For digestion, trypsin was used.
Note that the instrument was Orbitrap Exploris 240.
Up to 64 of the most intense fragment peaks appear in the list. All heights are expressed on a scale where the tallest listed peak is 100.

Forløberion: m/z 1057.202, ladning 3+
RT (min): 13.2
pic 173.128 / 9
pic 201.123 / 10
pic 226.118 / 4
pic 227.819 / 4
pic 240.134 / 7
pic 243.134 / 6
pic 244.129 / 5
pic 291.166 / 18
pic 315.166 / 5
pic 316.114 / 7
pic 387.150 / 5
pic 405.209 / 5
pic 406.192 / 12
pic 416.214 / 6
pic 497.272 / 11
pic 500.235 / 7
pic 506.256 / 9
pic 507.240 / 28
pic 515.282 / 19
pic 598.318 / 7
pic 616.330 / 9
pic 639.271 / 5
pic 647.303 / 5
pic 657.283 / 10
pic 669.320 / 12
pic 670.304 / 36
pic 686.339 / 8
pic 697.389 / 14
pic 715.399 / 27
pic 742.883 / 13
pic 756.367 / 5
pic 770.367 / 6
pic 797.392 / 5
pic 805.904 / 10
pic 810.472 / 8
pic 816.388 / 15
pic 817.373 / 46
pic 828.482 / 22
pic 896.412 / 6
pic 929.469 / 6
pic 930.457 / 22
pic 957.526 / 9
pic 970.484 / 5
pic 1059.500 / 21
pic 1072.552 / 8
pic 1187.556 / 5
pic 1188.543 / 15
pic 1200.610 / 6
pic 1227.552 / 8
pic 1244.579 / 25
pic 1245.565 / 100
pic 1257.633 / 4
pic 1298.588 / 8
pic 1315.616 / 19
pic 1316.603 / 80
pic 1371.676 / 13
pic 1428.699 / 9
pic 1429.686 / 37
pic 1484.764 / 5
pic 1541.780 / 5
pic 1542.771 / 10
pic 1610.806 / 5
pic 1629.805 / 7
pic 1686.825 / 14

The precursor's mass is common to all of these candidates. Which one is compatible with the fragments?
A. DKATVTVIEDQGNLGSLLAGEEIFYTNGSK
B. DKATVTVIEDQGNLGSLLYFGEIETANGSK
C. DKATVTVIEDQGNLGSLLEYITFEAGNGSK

A = DKATVTVIEDQGNLGSLLAGEEIFYTNGSK. The matched b and y ions number 26 for A, 20 for B and 20 for C.

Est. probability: 99%
Peak identities:
173.13 TV-28 internal
201.12 TV internal
226.12 b2-18
243.13 IE internal
244.13 b2
291.17 y3
315.17 b3
316.11 GEE internal
387.15 AGEE internal
405.21 y4
416.21 b4
497.27 b5-18
506.26 y5
515.28 b5
598.32 b6-18
616.33 b6
669.32 y6
686.34 b13^2+
697.39 b7-18
715.40 b7
742.88 b14^2+
805.90 b16-18^2+
810.47 b8-18
816.39 y7
828.48 b8
929.47 y8
957.53 b9
1072.55 b10
1187.56 y10
1200.61 b11
1227.55 y11-17
1244.58 y11
1257.63 b12
1298.59 y12-17
1315.62 y12
1371.68 b13
1428.70 y13
1484.76 b14
1541.78 b15
1610.81 b16-18